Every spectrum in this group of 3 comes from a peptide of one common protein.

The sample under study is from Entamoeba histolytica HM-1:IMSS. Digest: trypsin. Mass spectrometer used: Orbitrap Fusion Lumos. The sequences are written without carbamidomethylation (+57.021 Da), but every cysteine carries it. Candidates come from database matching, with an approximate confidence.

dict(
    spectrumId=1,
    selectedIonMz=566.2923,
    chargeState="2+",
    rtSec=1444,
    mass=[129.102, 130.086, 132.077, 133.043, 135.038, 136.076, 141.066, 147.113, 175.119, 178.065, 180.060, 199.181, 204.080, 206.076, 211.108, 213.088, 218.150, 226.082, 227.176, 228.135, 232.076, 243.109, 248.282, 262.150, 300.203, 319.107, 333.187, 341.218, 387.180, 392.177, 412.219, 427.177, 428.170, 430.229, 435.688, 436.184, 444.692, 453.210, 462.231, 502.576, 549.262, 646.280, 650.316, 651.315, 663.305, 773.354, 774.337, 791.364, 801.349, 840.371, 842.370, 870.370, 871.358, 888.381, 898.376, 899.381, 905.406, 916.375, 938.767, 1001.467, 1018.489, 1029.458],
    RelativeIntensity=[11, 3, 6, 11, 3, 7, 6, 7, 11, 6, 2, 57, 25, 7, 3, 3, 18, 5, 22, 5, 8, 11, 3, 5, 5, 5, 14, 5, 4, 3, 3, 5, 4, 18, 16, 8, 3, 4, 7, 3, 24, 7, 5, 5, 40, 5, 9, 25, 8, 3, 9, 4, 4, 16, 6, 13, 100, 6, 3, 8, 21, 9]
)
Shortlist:
1. ILNQNSEASR | 0.99
Interpreted peaks:
y1 175.119
y2 262.150
y3 333.187
y4 462.231
y5 549.262
y6 663.305
y7 791.364
y8 905.406
y8++ 453.210
y9 1018.489
b2 227.176
b3 341.218
y6-NH3 646.280
y7-H2O 773.354
y7-NH3 774.337
y7-H2O++ 387.180
y8-NH3 888.381
y8-NH3++ 444.692
y9-NH3 1001.467
a2 199.181
int LN 228.135
int NQ 243.109

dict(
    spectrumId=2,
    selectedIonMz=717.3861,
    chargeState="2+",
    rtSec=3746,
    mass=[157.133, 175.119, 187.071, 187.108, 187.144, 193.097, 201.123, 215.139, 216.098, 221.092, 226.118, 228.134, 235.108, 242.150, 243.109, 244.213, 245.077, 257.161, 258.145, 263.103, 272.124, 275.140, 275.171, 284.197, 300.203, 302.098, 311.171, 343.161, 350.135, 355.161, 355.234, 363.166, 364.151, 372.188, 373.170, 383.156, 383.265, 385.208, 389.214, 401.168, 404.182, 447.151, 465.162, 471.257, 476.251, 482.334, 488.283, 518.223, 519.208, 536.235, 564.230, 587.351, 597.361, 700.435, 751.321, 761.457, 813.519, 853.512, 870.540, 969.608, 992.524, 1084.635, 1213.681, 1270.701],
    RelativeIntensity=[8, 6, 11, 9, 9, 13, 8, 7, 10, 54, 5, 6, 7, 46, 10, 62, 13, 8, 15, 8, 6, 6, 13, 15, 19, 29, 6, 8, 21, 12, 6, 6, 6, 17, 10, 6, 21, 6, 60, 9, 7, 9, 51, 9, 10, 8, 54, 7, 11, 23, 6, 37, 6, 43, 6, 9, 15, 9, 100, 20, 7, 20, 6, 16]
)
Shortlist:
1. YGEDVGLLVVNQK | 0.99
Interpreted peaks:
y2 275.171
y3 389.214
y4 488.283
y5 587.351
y6 700.435
y7 813.519
y8 870.540
y9 969.608
y10 1084.635
y11 1213.681
y12 1270.701
b2 221.092
b3 350.135
b4 465.162
b5 564.230
y2-H2O 257.161
y2-NH3 258.145
y3-NH3 372.188
y4-NH3 471.257
y8-NH3 853.512
b4-H2O 447.151
a2 193.097
a5 536.235
int GE 187.071
int NQ 243.109
int ED 245.077
int DVG 272.124
int GLL 284.197
int GED 302.098
int VGLL 383.265
int DVGL 385.208
int GEDV 401.168

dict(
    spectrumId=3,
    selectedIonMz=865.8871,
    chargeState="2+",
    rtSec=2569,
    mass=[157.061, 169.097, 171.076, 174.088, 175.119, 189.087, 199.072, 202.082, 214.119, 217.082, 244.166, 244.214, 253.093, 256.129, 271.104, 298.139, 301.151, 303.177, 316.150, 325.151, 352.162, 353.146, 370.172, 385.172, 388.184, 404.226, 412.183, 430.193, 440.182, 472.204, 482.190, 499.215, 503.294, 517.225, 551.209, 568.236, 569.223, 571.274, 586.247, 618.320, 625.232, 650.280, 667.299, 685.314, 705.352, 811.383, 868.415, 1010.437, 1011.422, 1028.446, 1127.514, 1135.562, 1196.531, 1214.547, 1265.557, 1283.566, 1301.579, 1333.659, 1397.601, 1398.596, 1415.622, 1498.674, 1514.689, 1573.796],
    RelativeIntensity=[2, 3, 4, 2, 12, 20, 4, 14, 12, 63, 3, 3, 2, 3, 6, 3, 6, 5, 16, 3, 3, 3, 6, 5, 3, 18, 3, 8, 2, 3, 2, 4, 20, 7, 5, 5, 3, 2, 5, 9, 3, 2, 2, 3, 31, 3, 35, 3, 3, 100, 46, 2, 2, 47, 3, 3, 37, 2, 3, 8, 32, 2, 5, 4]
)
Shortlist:
1. SEVNSSVCYSDVTQR | 0.99
Interpreted peaks:
y1 175.119
y2 303.177
y3 404.226
y4 503.294
y5 618.320
y6 705.352
y7 868.415
y8 1028.446
y9 1127.514
y10 1214.547
y11 1301.579
y12 1415.622
y13 1514.689
b2 217.082
b3 316.150
b4 430.193
b5 517.225
y8-H2O 1010.437
y8-NH3 1011.422
y10-H2O 1196.531
y11-H2O 1283.566
y12-H2O 1397.601
y12-NH3 1398.596
b2-H2O 199.072
b3-H2O 298.139
b4-H2O 412.183
b5-H2O 499.215
b6-H2O 586.247
b7-H2O 685.314
a2 189.087
int NS-CO 174.088
int NS 202.082
int VN 214.119
int VNS 301.151
int VNSS 388.184

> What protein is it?
Chaperonin-containing TCP-1, zeta subunit, putative (EHI_125800, C4LVW6).

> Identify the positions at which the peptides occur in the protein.
ILNQNSEASR (6-15), SEVNSSVCYSDVTQR (242-256), YGEDVGLLVVNQK (285-297).

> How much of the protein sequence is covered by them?
In residues: 38 of 540, or 7%.